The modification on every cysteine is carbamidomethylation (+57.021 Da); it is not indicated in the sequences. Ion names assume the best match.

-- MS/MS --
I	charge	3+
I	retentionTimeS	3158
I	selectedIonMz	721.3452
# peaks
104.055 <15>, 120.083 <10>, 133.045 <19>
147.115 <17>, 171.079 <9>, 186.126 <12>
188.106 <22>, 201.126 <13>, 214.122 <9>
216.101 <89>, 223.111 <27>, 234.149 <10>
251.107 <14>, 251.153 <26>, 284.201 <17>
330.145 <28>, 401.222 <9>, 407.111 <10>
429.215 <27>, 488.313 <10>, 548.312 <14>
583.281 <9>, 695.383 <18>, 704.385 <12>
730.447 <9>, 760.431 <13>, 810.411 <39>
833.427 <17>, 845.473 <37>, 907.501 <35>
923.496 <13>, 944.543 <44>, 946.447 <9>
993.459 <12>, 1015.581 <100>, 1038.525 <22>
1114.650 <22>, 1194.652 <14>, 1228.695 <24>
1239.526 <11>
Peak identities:
imm(M)	104.055
imm(F)	120.083
imm(C(cam))	133.045
y1+	147.115
y2+	234.149
b2+	251.153
int CMD	407.111
y5+	548.312
int PLDQE	583.281
y6+	695.383
b6+	704.385
y7+	810.411
b7+	833.427
y8+	923.496
b8+	993.459
y9+	1038.525
b10+	1239.526
Interpretation: LHPLDQECMDIDFSNLSK, 99%
Elemental formula: C92H144N24O32S2; Mass error: +14.7 ppm; Bonds covered: 11 of 17; Neutral mass: 2161.014 Da

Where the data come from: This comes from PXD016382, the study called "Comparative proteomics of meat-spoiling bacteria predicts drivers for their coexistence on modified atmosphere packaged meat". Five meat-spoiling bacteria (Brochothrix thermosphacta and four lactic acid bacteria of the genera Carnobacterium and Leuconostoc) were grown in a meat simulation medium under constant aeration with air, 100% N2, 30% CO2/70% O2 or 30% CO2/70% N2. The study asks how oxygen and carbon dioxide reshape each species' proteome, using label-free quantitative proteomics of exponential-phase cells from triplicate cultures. Experimental condition: material: bacterial cells; medium: meat simulation medium; time: exponential growth phase. The peptides result from digestion with trypsin. The mass spectrometer used was Q Exactive HF-X, with HCD as the fragmentation method.